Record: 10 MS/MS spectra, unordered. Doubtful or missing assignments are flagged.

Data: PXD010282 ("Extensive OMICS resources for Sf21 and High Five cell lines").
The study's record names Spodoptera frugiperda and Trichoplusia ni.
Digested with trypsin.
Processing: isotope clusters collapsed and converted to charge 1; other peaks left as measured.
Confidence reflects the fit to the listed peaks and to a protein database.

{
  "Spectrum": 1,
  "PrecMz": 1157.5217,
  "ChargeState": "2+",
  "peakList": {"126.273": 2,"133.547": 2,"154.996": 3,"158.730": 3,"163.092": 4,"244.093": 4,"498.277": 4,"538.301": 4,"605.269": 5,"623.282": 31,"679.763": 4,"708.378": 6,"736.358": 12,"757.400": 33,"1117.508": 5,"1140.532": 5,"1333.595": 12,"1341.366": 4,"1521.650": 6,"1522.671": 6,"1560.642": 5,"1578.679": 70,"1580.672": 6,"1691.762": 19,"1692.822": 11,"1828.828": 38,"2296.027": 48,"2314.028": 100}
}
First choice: ENLEHLGGMSEASSDGTTHSVR
Est. probability: 90%
Modified residues: none
Monoisotopic mass: 2313.0292 Da
Bonds covered: 9 of 21
Identified fragments: b2 244.09, y4 498.28, b5-H2O 605.27, b5 623.28, b6 736.36, y7 757.40, y11 1117.51, y13 1333.60, y15 1521.65, y16-H2O 1560.64, y16 1578.68, y17 1691.76, y18 1828.83, prec 2314.03

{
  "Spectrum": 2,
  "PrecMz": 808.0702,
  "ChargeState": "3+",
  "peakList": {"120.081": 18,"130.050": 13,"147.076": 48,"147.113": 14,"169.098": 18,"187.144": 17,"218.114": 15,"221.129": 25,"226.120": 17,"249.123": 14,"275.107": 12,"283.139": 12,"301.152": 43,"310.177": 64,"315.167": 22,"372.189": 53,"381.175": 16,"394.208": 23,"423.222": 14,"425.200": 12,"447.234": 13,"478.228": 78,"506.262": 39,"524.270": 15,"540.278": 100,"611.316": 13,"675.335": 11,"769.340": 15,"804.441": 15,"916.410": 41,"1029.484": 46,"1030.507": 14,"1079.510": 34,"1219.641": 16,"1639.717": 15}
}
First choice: ALFDVEFEQPPPADLAAAPAGPAQ
Est. probability: 90%
Modified residues: none
Monoisotopic mass: 2421.1852 Da
Bonds covered: 8 of 23
Identified fragments: Imm-F 120.08, y1-NH3 130.05, y1 147.08, y2 218.11, int(PAG) 226.12, y3 315.17, y4 372.19, int(PPAD) 381.18, int(PAGPA) 394.21, int(PPPAD) 478.23, y6 540.28, y7 611.32, b6 675.34, b9 1079.51

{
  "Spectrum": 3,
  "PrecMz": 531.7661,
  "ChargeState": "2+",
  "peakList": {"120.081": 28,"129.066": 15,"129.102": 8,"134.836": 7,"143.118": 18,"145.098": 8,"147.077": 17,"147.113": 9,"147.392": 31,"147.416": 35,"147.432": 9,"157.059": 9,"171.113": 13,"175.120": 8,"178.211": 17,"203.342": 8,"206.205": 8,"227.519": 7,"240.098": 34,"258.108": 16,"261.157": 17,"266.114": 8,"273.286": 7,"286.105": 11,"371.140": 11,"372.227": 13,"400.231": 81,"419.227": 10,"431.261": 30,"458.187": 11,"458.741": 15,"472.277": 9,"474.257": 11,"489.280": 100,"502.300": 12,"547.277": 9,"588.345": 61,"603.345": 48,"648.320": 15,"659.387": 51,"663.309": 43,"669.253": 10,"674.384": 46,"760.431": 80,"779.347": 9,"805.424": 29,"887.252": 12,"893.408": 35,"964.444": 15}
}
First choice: EQMATAGLNK
Est. probability: 99%
Modified residues: none
Monoisotopic mass: 1061.5175 Da
Bonds covered: 7 of 9
Identified fragments: y1-H2O 129.10, y1 147.11, b2-H2O 240.10, b2 258.11, y2 261.16, b3-H2O 371.14, y4 431.26, y5 502.30, y6 603.35, y7 674.38, y8 805.42

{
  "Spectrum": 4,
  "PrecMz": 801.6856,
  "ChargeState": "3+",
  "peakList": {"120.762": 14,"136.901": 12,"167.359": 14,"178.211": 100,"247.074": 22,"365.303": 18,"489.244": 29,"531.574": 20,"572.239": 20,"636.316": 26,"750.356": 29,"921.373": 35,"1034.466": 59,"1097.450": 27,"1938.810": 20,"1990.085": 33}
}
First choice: MDSAATEDSITALDTMNFGGNNK
Est. probability: 60%
Identified fragments: b2 247.07, y5 489.24, y6 636.32, y7 750.36, y10 1097.45

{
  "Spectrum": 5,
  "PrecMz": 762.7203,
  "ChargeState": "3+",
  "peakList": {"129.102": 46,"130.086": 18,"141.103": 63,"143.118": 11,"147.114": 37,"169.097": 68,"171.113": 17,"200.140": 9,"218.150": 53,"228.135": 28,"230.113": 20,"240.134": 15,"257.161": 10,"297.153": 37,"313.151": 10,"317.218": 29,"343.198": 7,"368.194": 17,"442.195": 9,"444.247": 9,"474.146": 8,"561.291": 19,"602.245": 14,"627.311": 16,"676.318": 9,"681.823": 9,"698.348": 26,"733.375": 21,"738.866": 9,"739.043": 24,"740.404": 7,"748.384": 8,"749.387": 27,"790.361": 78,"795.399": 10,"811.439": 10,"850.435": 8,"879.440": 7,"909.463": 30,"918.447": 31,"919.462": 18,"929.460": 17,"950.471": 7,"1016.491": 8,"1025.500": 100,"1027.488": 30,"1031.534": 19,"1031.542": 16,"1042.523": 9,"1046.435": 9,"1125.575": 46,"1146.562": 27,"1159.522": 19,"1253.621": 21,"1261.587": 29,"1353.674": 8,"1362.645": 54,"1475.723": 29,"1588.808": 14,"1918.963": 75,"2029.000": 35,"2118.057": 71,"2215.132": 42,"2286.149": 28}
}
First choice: APAQTTQLLTDDLKNDEDVAK
Est. probability: 99%
Modified residues: none
Monoisotopic mass: 2285.1387 Da
Bonds covered: 18 of 20
Identified fragments: y1-H2O 129.10, y1-NH3 130.09, a2 141.10, int(VA-CO) 143.12, y1 147.11, b2 169.10, int(VA) 171.11, y2-H2O 200.14, y2 218.15, int(QT) 230.11, b3 240.13, int(PAQ) 297.15, y3 317.22, int(TQL) 343.20, b4 368.19, int(TTQL) 444.25, int(NDED) 474.15, y5 561.29, int(PAQTTQ) 627.31, y6 676.32, y12²⁺ 681.82, b7 698.35, y20³⁺ 739.04, y7 790.36, b8 811.44, y15-NH3²⁺ 850.44, y16²⁺ 909.46, y8 918.45, b17-NH3²⁺ 919.46, y9 1031.53, y10 1146.56, y11 1261.59, y12 1362.65, y13 1475.72, y14 1588.81, y17 1918.96, y18-H2O 2029.00, y19 2118.06, y20 2215.13, prec 2286.15

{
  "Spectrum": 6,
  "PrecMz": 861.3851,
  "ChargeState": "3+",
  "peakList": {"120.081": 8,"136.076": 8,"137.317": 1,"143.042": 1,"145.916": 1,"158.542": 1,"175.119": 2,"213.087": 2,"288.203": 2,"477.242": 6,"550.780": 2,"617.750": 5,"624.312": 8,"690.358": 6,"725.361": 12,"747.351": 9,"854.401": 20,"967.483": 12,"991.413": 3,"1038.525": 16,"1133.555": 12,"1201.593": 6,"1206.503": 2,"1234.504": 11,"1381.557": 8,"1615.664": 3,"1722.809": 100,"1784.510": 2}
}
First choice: GGETTRMEENEFYAIETFGSTGR
Est. probability: 90%
Modified residues: none
Monoisotopic mass: 2581.1391 Da
Bonds covered: 10 of 22
Identified fragments: Imm-F 120.08, Imm-Y 136.08, y1 175.12, y5 477.24, b11²⁺ 617.75, y6 624.31, y7 725.36, y8 854.40, y9 967.48, b9 991.41, y10 1038.53, y11 1201.59, a11 1206.50, b11 1234.50, b12 1381.56, b14 1615.66

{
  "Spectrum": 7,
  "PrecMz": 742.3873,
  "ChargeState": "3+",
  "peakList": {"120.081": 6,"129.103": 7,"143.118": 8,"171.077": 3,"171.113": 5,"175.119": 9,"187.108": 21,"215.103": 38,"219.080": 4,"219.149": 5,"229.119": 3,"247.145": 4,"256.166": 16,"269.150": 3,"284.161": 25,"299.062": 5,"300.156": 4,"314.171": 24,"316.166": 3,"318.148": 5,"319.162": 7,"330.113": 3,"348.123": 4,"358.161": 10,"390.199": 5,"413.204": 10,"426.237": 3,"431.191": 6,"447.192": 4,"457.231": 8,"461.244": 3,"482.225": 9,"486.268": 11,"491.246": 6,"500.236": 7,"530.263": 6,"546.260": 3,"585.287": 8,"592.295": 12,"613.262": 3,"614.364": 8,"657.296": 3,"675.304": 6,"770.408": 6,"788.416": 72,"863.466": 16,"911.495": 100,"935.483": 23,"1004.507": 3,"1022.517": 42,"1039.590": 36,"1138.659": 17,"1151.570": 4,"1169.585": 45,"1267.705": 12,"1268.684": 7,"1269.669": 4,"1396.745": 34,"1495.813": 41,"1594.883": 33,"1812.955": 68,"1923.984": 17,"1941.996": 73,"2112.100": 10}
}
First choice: [Acetyl]-AGLESMVVEEVKPAEKPVDR
Est. probability: 99%
Modified residues: acetylation on the N-terminus
Monoisotopic mass: 2224.1409 Da
Bonds covered: 15 of 19
Identified fragments: int(GL-CO) 143.12, b2 171.08, int(GL) 171.11, y1 175.12, int(VD-CO) 187.11, int(VD) 215.10, int(SM) 219.08, int(VE) 229.12, a3 256.17, b3 284.16, int(GLE) 300.16, int(SMV) 318.15, int(ESM-H2O) 330.11, int(ESM) 348.12, int(VEE) 358.16, b4 413.20, int(KPAE) 426.24, int(ESMV) 447.19, int(VVEE) 457.23, b5-H2O 482.23, y4 486.27, b5 500.24, b6-H2O 613.26, y5 614.36, y15²⁺ 863.47, y8 911.50, y9 1039.59, y10 1138.66, y11 1267.71, y12 1396.75, y13 1495.81, y14 1594.88, y16 1812.96, y17-H2O 1923.98, y17 1942.00, y19 2112.10

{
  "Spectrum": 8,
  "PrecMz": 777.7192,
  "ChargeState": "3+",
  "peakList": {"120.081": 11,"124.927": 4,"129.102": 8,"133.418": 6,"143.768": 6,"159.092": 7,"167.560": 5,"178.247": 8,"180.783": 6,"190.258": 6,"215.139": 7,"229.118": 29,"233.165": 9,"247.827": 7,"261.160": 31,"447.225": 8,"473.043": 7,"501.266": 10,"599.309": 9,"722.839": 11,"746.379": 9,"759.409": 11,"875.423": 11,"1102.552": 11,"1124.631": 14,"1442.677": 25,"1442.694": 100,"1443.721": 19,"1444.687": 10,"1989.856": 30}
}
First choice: LDLFALSEPNENLEFHGVMR
Est. probability: 90%
Modified residues: none
Monoisotopic mass: 2330.1365 Da
Bonds covered: 6 of 19
Identified fragments: Imm-F 120.08, b2 229.12, int(DLFA) 447.23, y5 599.31, y6 746.38, y7 875.42, y9 1102.55, y12 1442.68

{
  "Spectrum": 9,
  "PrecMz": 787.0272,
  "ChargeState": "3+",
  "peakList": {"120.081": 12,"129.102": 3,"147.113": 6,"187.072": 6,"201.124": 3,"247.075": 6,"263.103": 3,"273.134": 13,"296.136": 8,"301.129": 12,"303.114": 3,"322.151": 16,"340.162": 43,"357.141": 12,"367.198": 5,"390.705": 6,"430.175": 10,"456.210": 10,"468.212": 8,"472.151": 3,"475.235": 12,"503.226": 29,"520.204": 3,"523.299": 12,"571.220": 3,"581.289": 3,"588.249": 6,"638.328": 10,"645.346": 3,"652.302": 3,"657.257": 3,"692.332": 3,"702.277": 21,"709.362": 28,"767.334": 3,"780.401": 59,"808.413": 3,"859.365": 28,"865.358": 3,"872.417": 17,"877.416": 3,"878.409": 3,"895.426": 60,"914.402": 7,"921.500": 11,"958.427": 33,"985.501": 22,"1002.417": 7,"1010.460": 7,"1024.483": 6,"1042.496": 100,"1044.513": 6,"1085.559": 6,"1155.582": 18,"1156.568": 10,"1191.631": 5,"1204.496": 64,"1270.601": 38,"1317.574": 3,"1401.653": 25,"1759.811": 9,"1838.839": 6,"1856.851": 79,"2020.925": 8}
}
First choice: TTHYPSGDVMDIFDAADRYGK
Est. probability: 99%
Modified residues: none
Monoisotopic mass: 2358.0587 Da
Bonds covered: 15 of 20
Identified fragments: Imm-F 120.08, y1-H2O 129.10, y1 147.11, int(DA) 187.07, int(MD) 247.08, int(FD) 263.10, int(HY-CO) 273.13, int(HY) 301.13, b3-H2O 322.15, b3 340.16, int(PSGD) 357.14, y3 367.20, y7²⁺ 390.71, int(PSGDV) 456.21, b4 503.23, y4 523.30, y5 638.33, y6-NH3 692.33, y6 709.36, y7 780.40, b8 859.37, y8-H2O 877.42, y8-NH3 878.41, y8 895.43, b9 958.43, y18²⁺ 1010.46, y9-H2O 1024.48, y9 1042.50, y10 1155.58, b11 1204.50, y11 1270.60, b12 1317.57, y12 1401.65, y16 1759.81, y17-H2O 1838.84, y17 1856.85

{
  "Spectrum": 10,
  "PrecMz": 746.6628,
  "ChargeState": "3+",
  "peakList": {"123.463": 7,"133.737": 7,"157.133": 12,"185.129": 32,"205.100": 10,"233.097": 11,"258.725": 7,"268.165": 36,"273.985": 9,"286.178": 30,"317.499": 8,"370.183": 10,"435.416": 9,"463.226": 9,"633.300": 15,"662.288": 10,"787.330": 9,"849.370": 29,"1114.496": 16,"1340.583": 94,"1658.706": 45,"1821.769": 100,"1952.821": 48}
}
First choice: LATMYSSGSPEHQTDNTENR
Est. probability: 90%
Modified residues: none
Monoisotopic mass: 2236.9655 Da
Bonds covered: 8 of 19
Identified fragments: a2 157.13, b2 185.13, int(TM-CO) 205.10, int(TM) 233.10, b3-H2O 268.17, b3 286.18, y5 633.30, y11-NH3²⁺ 662.29, y7 849.37, y9 1114.50, y11 1340.58, y15 1658.71, y16 1821.77, y17 1952.82